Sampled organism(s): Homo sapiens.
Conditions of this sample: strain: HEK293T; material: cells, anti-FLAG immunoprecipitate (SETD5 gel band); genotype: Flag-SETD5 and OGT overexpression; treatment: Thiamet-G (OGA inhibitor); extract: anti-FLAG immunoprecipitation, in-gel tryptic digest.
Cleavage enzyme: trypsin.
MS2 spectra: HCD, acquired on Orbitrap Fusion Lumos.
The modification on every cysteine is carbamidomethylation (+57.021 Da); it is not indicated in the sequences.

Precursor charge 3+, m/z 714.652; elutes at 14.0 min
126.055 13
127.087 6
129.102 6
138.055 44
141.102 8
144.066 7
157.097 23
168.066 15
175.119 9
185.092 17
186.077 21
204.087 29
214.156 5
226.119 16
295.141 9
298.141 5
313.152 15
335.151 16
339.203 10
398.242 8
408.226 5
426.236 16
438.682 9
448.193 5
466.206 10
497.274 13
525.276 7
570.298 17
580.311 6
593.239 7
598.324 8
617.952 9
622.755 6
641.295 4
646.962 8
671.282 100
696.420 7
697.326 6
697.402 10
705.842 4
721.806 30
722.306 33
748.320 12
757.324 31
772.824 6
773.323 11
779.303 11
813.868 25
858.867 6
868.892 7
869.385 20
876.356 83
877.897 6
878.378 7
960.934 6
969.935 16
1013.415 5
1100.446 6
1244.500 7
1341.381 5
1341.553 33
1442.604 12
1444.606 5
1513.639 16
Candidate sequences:
* SPQLATPGSSHPGEEECR with O-linked sugar of composition HexNAc1 (+203.079 Da) (unlocalised)	0.90
Peak labels:
126.055 13 none
127.087 6 none
129.102 6 none
138.055 44 oxonium HexNAc fragment
141.102 8 none
144.066 7 oxonium HexNAc fragment
157.097 23 a2
168.066 15 oxonium HexNAc-2H2O
175.119 9 y1
185.092 17 b2
186.077 21 oxonium HexNAc-H2O
204.087 29 oxonium HexNAc
214.156 5 none
226.119 16 int. PQ
295.141 9 b3-18
298.141 5 none
313.152 15 b3
335.151 16 y2
339.203 10 int. PQL
398.242 8 a4
408.226 5 b4-18
426.236 16 b4
438.682 9 y7^2+
448.193 5 none
466.206 10 int. PGSSH
497.274 13 b5
525.276 7 none
570.298 17 none
580.311 6 b6-18
593.239 7 y4
598.324 8 b6
617.952 9 y17^3+
622.755 6 y11^2+
641.295 4 none
646.962 8 Y0^3+
671.282 100 y12^2+
696.420 7 none
697.326 6 none
697.402 10 none
705.842 4 none
721.806 30 y13^2+
722.306 33 y13^2+ isotope
748.320 12 y14-18^2+
757.324 31 y14^2+
772.824 6 none
773.323 11 none
779.303 11 y6
813.868 25 y15^2+
858.867 6 none
868.892 7 y16-18^2+
869.385 20 y16-17^2+
876.356 83 y7
877.897 6 y16^2+
878.378 7 none
960.934 6 none
969.935 16 Y0^2+
1013.415 5 y8
1100.446 6 y9
1244.500 7 y11
1341.381 5 none
1341.553 33 y12
1442.604 12 y13
1444.606 5 none
1513.639 16 y14